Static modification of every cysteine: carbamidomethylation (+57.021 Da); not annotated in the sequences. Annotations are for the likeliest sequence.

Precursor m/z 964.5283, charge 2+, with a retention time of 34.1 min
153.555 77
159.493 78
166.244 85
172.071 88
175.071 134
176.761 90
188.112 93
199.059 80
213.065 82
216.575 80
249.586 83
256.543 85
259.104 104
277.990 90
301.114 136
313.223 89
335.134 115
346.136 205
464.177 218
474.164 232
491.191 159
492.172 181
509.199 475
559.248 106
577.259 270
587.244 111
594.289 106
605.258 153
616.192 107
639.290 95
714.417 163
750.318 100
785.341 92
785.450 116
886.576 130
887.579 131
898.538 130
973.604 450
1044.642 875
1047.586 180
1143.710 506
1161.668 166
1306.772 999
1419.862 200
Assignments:
886.576 y9
973.604 y10
1044.642 y11
1143.710 y12
1306.772 y13
1419.862 y14
175.071 b2
346.136 b4
509.199 b5
785.341 b7
491.191 b5-H2O
492.172 b5-NH3
605.258 b6-NH3
172.071 internal-GN
259.104 internal-SGN
335.134 internal-GNY
887.579 y9+i
Call: SSGNYIYVASGTGGLKIIK [good]
Modifications: none | Elemental formula: C87H142N22O27 | Calculated mass: 1927.0415 Da | Precursor mass error: +0.3 ppm | Share of listed intensity explained: 61% | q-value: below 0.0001 | Protein: LVIVD repeat protein (Fjoh_2960, A5FFN4) | Location: 370-388 | Measured neutral mass: 1927.042 Da | Residues whose order the peaks leave open: G3-N4, G11-K19

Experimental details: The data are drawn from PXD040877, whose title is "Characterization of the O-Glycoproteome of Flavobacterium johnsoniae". Species of origin: Flavobacterium johnsoniae UW101. Proteins were digested with trypsin. Spectra from Orbitrap Fusion Lumos.